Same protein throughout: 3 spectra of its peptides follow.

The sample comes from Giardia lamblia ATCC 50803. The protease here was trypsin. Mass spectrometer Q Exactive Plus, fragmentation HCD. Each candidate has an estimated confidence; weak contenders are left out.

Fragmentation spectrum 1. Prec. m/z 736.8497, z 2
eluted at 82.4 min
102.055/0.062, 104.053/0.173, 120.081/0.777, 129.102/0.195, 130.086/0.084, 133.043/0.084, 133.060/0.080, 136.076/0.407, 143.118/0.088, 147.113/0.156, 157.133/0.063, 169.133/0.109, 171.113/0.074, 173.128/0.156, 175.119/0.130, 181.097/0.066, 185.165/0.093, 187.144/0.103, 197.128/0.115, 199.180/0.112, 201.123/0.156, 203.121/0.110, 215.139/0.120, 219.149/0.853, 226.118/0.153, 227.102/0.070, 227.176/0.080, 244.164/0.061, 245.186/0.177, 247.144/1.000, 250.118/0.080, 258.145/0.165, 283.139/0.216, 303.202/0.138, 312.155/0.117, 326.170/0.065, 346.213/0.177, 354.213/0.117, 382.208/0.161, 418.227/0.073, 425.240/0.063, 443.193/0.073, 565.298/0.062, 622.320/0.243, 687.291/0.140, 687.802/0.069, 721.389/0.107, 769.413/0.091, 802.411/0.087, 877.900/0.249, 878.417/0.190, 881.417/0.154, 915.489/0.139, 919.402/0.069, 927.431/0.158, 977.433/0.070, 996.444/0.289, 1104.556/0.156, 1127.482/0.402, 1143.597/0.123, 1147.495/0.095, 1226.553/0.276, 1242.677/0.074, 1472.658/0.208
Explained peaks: 147.113 y1 +K | 303.202 y3 +GV | 418.227 y4 +D | 565.298 y5 +F | 622.320 y6 +G | 721.389 y7 +V | 881.417 y8 +C(+57.02) | 996.444 y9 +D | 1127.482 y10 +M | 1226.553 y11 +V | 247.144 b2 +VF | 346.213 b3 +V | 129.102 y1-H2O | 130.086 y1-NH3 | 219.149 a2 | 104.053 Imm-M | 120.081 Imm-F | 133.043 Imm-C(cam)
Candidates, best first:
* VFVMDC(+57.02)VGFDGVK (99%)

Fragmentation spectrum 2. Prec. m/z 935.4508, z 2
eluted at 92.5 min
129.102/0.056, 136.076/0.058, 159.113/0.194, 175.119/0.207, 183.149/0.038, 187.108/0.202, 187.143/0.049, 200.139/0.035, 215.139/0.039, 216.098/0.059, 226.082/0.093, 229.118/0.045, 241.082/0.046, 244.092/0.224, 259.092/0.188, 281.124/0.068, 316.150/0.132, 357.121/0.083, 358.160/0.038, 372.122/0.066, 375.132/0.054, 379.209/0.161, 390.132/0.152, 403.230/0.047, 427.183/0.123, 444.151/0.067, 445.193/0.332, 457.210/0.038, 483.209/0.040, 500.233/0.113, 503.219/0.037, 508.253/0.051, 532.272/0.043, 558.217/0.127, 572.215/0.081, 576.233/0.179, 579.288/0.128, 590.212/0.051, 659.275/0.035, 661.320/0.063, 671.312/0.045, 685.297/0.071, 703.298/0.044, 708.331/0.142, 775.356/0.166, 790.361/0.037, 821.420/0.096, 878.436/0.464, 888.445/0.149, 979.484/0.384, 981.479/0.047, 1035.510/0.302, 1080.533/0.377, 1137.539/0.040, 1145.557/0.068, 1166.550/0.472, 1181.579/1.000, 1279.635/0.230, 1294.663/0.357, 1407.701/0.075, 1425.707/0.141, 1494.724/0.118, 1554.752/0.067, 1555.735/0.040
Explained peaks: 175.119 y1 +R | 379.209 y3 +GF | 508.253 y4 +E | 579.288 y5 +A | 708.331 y6 +E | 821.420 y7 +L | 878.436 y8 +G | 979.484 y9 +T | 1080.533 y10 +T | 1181.579 y11 +T | 1294.663 y12 +I | 1425.707 y13 +M | 1554.752 y14 +E | 187.108 b2 +SV | 316.150 b3 +E | 445.193 b4 +E | 576.233 b5 +M | 790.361 b7 +IT | 1407.701 y13-H2O | 427.183 b4-H2O | 558.217 b5-H2O | 671.312 b6-H2O | 159.113 a2 | 187.143 IT-CO internal | 215.139 IT internal | 229.118 VE internal | 241.082 EE-H2O internal | 259.092 EE internal | 358.160 VEE internal | 372.122 EEM-H2O internal | 390.132 EEM internal | 503.219 EEMI internal
Candidates, best first:
* SVEEMITTTGLEAEGFR (99%)
Another precursor seems to contribute: ENMSQIMFLNEELDR/2 at m/z 934.93, with 244.092 b2 | 375.132 b3 | 403.230 y3 | 532.272 y4 | 775.356 y6 | 888.445 y7 | 1035.510 y8 | 1166.550 y9 | 1279.635 y10 | 1494.724 y12

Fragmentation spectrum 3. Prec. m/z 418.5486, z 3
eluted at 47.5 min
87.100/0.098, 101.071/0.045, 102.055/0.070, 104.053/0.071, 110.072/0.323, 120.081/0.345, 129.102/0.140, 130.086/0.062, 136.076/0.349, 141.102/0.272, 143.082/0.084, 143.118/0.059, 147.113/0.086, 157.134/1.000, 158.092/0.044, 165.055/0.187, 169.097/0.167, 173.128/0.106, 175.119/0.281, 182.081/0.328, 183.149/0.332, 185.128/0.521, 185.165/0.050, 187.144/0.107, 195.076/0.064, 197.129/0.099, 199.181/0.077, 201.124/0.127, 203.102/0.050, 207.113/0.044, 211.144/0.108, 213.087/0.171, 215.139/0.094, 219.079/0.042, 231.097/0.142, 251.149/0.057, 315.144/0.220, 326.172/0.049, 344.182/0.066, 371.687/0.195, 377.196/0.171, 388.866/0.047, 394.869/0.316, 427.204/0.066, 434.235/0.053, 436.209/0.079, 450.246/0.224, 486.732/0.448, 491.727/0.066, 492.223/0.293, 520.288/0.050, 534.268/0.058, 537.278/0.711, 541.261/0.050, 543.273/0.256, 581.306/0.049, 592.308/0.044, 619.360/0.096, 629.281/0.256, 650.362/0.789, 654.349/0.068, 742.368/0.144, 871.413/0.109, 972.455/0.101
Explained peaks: 175.119 y1 +R | 377.196 y3 +AM | 492.223 y4 +D | 629.281 y5 +H | 315.144 y5^2 | 742.368 y6 +L | 371.687 y6^2 | 871.413 y7 +E | 436.209 y7^2 | 972.455 y8 +T | 486.732 y8^2 | 543.273 y9^2 +L | 394.869 y10^3 +P | 169.097 b2 +AP | 158.092 y1-NH3 | 427.204 y7-H2O^2 | 534.268 y9-H2O^2 | 141.102 a2 | 326.172 LTE-H2O internal | 344.182 LTE internal | 102.055 Imm-E | 104.053 Imm-M | 110.072 Imm-H
Candidates, best first:
* APLTELHDAMR (99%)

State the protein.
Hybrid cluster protein (GL50803_003042, A8BLL4, Giardia intestinalis).

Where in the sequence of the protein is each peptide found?
APLTELHDAMR (176-186), VFVMDCVGFDGVK (335-347), SVEEMITTTGLEAEGFR (375-391).

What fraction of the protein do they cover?
41 of 568 residues; coverage 7%.